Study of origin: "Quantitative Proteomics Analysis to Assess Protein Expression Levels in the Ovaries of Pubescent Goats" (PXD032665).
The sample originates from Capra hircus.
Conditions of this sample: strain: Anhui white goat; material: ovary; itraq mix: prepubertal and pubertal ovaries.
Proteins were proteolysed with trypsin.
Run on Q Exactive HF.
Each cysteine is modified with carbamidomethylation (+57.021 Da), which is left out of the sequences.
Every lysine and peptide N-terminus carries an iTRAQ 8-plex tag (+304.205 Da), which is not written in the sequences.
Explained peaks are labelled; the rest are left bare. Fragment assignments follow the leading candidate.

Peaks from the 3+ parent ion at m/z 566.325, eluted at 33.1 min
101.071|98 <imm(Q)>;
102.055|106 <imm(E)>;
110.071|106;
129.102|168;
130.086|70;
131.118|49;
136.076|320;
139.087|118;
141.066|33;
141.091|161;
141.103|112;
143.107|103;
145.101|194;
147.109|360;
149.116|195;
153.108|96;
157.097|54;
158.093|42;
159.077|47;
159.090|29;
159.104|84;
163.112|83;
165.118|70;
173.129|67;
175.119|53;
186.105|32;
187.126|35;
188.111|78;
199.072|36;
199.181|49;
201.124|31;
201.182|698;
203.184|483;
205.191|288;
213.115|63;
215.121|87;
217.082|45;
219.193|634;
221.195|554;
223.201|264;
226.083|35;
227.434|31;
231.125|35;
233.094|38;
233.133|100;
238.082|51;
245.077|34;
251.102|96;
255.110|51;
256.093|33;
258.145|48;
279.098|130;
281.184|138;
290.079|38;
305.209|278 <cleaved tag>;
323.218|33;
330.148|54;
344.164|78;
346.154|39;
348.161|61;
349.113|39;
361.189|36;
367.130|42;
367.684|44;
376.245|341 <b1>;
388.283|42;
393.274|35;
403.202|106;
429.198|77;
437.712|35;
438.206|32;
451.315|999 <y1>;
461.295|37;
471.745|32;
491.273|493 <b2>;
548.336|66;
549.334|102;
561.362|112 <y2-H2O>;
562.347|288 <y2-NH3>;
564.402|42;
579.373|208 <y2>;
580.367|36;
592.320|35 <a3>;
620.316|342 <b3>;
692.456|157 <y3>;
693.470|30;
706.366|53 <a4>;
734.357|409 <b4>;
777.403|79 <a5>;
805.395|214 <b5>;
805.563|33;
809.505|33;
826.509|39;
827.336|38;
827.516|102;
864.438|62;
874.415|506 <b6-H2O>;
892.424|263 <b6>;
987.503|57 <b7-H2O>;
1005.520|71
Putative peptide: ADENASLLQK, almost certain
Monoisotopic mass: 1695.9617 Da | Intensity explained: 38% | Cleavages seen: 9 of 9 | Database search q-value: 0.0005 | Measured neutral mass: 1695.953 Da | Stretches of unproven order: none